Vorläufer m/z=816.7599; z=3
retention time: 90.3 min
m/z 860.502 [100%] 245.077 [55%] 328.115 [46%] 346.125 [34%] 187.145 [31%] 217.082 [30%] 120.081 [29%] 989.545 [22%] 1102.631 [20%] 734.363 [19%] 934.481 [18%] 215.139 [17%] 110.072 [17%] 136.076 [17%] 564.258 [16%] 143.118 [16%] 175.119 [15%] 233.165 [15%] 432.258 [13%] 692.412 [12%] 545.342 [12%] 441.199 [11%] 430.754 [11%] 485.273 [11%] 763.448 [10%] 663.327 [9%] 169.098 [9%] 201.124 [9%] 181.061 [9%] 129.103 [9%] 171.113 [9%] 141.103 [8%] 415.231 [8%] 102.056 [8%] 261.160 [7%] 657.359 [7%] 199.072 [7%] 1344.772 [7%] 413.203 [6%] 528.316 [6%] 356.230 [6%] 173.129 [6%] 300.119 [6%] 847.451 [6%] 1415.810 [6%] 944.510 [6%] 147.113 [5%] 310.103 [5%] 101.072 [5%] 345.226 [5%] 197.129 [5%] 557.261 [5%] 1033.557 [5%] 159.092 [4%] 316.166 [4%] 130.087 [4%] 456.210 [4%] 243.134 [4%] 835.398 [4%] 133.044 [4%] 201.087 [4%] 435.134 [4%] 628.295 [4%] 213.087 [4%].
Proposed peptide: DETLSGSELTAK[+114.0429]LEPAFLSGLR
Assignment confidence: 99%
Elemental formula: C106H174N28O38 | Monoisotopic mass: 2447.2544 Da | Mass error: +1.4 ppm | Intensity explained: 75% | Bond coverage: 13 of 21 | Observed mass: 2447.258 Da | Residues the ladder does not order: D1-E2, L4-T10, G20-L21
Annotated peaks:
m/z 860.502 [100%] [y8] 245.077 [55%] [b2] 328.115 [46%] [b3-H2O] 346.125 [34%] [b3] 187.145 [31%] [TL-CO internal] 217.082 [30%] [a2] 120.081 [29%] [F immonium] 989.545 [22%] [y9] 1102.631 [20%] [y10] 734.363 [19%] [?] 934.481 [18%] [?] 215.139 [17%] [TL internal] 110.072 [17%] [?] 136.076 [17%] [?] 564.258 [16%] [?] 143.118 [16%] [GL-CO internal] 175.119 [15%] [y1] 233.165 [15%] [FL-CO internal] 432.258 [13%] [y4] 692.412 [12%] [y6] 545.342 [12%] [y5] 441.199 [11%] [b4-H2O] 430.754 [11%] [y8++] 485.273 [11%] [K[+114.0429]LE internal] 763.448 [10%] [y7] 663.327 [9%] [?] 169.098 [9%] [PA internal] 201.124 [9%] [LS internal] 181.061 [9%] [?] 129.103 [9%] [?] 171.113 [9%] [GL internal] 141.103 [8%] [PA-CO internal] 415.231 [8%] [y4-NH3] 102.056 [8%] [E immonium] 261.160 [7%] [FL internal] 657.359 [7%] [?] 199.072 [7%] [?] 1344.772 [7%] [y11] 413.203 [6%] [?] 528.316 [6%] [y5-NH3] 356.230 [6%] [K[+114.0429]L internal] 173.129 [6%] [LS-CO internal] 300.119 [6%] [?] 847.451 [6%] [?] 1415.810 [6%] [y12] 944.510 [6%] [?] 147.113 [5%] [?] 310.103 [5%] [?] 101.072 [5%] [?] 345.226 [5%] [y3] 197.129 [5%] [TL-H2O internal] 557.261 [5%] [?] 1033.557 [5%] [?] 159.092 [4%] [?] 316.166 [4%] [PAF internal] 130.087 [4%] [?] 456.210 [4%] [?] 243.134 [4%] [EL internal] 835.398 [4%] [?] 133.044 [4%] [?] 201.087 [4%] [?] 435.134 [4%] [?] 628.295 [4%] [?] 213.087 [4%] [?].

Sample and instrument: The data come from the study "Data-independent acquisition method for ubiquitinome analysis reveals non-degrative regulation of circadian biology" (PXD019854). The origin of the sample is Homo sapiens. Experimental condition: strain: U2OS; material: cells; treatment: MG132 (proteasome inhibitor); dose: 10 µM; time: 4 h; medium: DMEM with 10% fetal bovine serum; extract: diGly (K-ε-GG) antibody enrichment; fraction: pool P1. Digestion of the proteins employed trypsin. MS/MS on Q Exactive, fragmentation by HCD.